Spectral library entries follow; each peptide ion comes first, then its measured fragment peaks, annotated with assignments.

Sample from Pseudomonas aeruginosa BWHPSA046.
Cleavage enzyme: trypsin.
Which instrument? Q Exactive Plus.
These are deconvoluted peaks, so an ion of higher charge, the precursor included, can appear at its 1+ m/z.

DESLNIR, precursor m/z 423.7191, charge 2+
602.361:100 [y5],86.097:66 [immonium L/I],217.081:59 [a2]
245.076:26 [b2],402.245:25 [y3],175.119:23 [y1]
515.329:22 [y4],70.066:21,181.061:19
72.081:17,262.151:16,702.376:15
115.087:14,88.040:14 [a1],102.055:12 [immonium E]
199.071:12,84.045:11 [immonium E-H2O],288.202:11 [y2]
127.087:9,84.081:8,129.102:7
143.081:7,530.330:7,157.097:7
662.347:7,110.071:7,466.240:7
385.218:6 [y3-NH3],185.092:6,120.081:6
87.056:6 [immonium N],74.061:5,314.098:5 [b3-H2O]
173.129:5 [internal SL-CO],269.124:5,591.311:5
197.128:4,101.071:4,143.118:4
759.401:4,417.248:4,319.172:4
845.456:4,201.123:3 [internal SL],315.165:3 [internal SLN]
158.092:3 [y1-NH3],215.139:3,332.108:3 [b3]
641.333:3,136.076:3,490.259:3
138.066:3,181.096:3,304.162:3
129.066:3,477.246:3,228.134:3 [internal LN]
147.112:3,811.430:3,157.133:3
60.045:3 [immonium S],256.128:3,398.251:2
200.139:2 [internal LN-CO]
Chance of being right: 98%

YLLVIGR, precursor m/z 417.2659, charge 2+
557.377:100 [y5],136.076:72 [immonium Y],249.160:59 [a2]
86.097:40 [immonium L/I],444.293:37 [y4],277.155:27 [b2]
346.974:20,670.462:15 [y6],246.156:15
91.058:11,175.119:8 [y1],185.165:6 [internal LV-CO]
213.160:5 [internal LV],232.141:5 [y2],328.198:5 [y3-NH3]
390.240:4 [b3],215.114:3 [y2-NH3],199.181:3 [internal LL-CO]
157.133:2,73.048:2,93.055:2
720.432:2,185.129:2,227.176:2 [internal LL]
72.082:2 [immonium V],649.390:1,326.243:1 [internal LLV]
158.092:1 [y1-NH3],540.354:1 [y5-NH3],328.962:1
120.081:1,70.066:1,423.225:1
147.113:1,84.082:1,112.088:1 [immonium R-NH3]
435.048:1
Chance of being right: 98%

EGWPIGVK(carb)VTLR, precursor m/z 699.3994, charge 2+
1025.645:100 [y9],982.640:78,159.092:72 [immonium W]
815.510:55 [y7],183.149:25 [internal PI-CO],136.076:16
772.500:16,659.422:12 [y5],187.087:11
642.392:11 [y5-NH3],311.136:10,175.119:10 [y1]
928.607:9,120.081:9,529.310:9
127.087:8,211.145:7 [internal PI],430.240:7
373.151:7 [b3],129.102:6,1008.623:6 [y9-NH3]
802.427:6,355.142:6 [b3-H2O],1008.635:6
228.133:6,240.099:6,798.480:6 [y7-NH3]
713.432:5,1027.632:5,488.320:5 [y4]
758.489:5 [y6],1211.724:4 [y10],143.118:4
268.167:4 [internal PIG],470.204:4 [b4],212.103:4
389.252:3 [y3],329.192:3,102.056:3 [a1]
327.145:3,183.113:3,199.181:3
185.128:3,132.081:3,339.240:3
424.213:3,130.065:3,147.113:2
929.568:2,885.586:2,367.235:2 [internal PIGV]
216.098:2,1142.606:2,157.134:2
101.072:2,279.098:2,724.395:2
669.398:2,452.190:2 [b4-H2O],198.088:2
215.139:2 [internal TL],269.124:2,187.107:2
201.087:2
Chance of being right: 90%